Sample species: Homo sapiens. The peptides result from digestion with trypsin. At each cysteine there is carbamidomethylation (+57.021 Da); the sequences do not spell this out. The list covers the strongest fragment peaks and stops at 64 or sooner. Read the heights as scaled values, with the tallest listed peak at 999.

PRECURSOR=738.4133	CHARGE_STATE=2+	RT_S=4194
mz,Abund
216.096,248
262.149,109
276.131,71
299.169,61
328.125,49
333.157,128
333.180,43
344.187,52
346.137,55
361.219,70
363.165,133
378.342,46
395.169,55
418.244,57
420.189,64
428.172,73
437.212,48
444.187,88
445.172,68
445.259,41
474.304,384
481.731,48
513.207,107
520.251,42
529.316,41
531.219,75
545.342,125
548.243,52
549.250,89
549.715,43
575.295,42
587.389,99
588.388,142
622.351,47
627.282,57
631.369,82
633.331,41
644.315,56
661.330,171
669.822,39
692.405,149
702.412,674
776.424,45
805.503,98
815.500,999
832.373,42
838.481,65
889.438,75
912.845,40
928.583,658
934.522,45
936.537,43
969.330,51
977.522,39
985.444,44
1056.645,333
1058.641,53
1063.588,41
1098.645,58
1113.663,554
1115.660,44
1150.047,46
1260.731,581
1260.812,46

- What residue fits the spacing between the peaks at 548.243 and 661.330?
  The spacing of 113.087 matches leucine or isoleucine (L/I), whose residue mass is 113.084.

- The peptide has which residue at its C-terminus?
  That is arginine (R).

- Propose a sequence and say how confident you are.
  1. SQFGQILDILVSR - near certain

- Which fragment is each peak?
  [(216.096, "b2"), (262.149, "y2"), (299.169, "internal-GQI"), (333.157, "internal-QFG"), (344.187, "y3-NH3"), (346.137, "b3-NH3"), (361.219, "y3"), (363.165, "b3"), (420.189, "b4"), (474.304, "y4"), (520.251, "a5"), (531.219, "b5-NH3"), (548.243, "b5"), (587.389, "y5"), (622.351, "y11-NH3^2"), (633.331, "a6"), (661.330, "b6"), (702.412, "y6"), (815.500, "y7"), (889.438, "b8"), (928.583, "y8"), (1056.645, "y9"), (1113.663, "y10"), (1260.731, "y11")]